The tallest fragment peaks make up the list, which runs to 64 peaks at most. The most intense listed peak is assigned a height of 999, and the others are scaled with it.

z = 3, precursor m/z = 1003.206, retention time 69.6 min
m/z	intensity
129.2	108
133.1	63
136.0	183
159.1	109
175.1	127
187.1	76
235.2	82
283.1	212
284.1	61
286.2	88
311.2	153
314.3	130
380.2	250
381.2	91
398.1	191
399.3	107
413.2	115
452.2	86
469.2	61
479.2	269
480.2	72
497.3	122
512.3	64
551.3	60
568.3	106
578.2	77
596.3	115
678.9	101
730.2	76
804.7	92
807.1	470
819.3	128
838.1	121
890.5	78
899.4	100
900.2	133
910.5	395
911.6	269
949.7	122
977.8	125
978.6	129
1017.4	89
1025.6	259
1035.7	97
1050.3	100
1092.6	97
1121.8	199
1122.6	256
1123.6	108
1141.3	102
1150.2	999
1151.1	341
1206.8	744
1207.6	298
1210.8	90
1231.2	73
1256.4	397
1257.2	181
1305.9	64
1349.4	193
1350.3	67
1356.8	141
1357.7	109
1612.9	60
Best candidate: YFSVVIGGDDVQN[+0.9840]KKPHPDPLLLVAER (prob. 0.75); YFSVVIGGDDVQ[+0.9840]NKKPHPDPLLLVAER (prob. 0.20)
Peaks accounted for (first sequence): [(1150.2, "y21++"), (1206.8, "y22++"), (807.1, "y14++"), (1256.4, "y23++"), (910.5, "y8"), (479.2, "b4-H2O"), (911.6, "y8 isotope"), (1025.6, "y9"), (1122.6, "y10"), (380.2, "b3-H2O"), (283.1, "a2"), (1121.8, "y20++"), (1349.4, "y25++"), (398.1, "b3"), (136.0, "imm. Y"), (311.2, "b2"), (1356.8, "y12"), (175.1, "y1"), (497.3, "b4"), (838.1, "y23+++"), (596.3, "b5"), (1357.7, "y12 isotope"), (1123.6, "y10 isotope"), (568.3, "a5"), (1141.3, "y21-H2O++"), (678.9, "y12++"), (1035.7, "y18++"), (804.7, "y22+++"), (381.2, "b3-H2O isotope"), (286.2, "y2-H2O"), (578.2, "b5-H2O"), (480.2, "b4-H2O isotope"), (1305.9, "y24++"), (469.2, "a4"), (551.3, "b15+++"), (1612.9, "y14")]

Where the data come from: The digestion used trypsin. Run on Orbitrap Fusion, fragmented with HCD. Expect fragment mass errors of up to 0.5 m/z.